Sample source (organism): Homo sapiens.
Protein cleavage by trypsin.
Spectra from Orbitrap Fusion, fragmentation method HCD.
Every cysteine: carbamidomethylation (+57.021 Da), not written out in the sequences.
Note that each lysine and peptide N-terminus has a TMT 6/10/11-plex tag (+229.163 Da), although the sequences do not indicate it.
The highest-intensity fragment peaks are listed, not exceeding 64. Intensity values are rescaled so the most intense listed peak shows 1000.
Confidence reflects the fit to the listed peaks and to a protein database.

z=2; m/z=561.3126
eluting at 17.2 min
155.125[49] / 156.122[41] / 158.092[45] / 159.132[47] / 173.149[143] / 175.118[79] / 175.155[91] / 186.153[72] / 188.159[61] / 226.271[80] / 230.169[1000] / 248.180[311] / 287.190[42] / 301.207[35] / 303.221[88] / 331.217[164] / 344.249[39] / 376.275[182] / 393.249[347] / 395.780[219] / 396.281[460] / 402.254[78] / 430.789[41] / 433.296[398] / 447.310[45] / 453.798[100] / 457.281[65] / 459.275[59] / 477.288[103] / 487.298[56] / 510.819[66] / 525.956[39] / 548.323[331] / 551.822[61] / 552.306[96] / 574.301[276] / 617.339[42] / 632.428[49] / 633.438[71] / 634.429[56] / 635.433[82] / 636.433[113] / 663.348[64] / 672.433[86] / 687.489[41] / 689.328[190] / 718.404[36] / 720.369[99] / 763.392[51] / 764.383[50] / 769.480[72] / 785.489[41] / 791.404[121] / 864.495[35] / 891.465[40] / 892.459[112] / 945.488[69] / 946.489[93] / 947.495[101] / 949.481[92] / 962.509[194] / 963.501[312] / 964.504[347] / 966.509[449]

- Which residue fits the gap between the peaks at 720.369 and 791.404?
  A difference of 71.035 is observed; it matches alanine (A), residue mass 71.037.

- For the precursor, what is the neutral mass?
  It comes to 1120.611 Da, via (m/z − 1.00728) × 2.

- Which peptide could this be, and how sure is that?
  TAGN(+0.98)DGK (confidence 0.99)

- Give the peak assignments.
  y1: 376.28
y2: 433.30
y3: 548.32
y4: 663.35
y5: 720.37
y6: 791.40
b1: 331.22
b2: 402.25
b3: 459.28
b4: 574.30
b5: 689.33
a1: 303.22
precursor-H2O^2+: 552.31
intact tag: 230.17

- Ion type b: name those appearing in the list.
  b1, b2, b3, b4 and b5.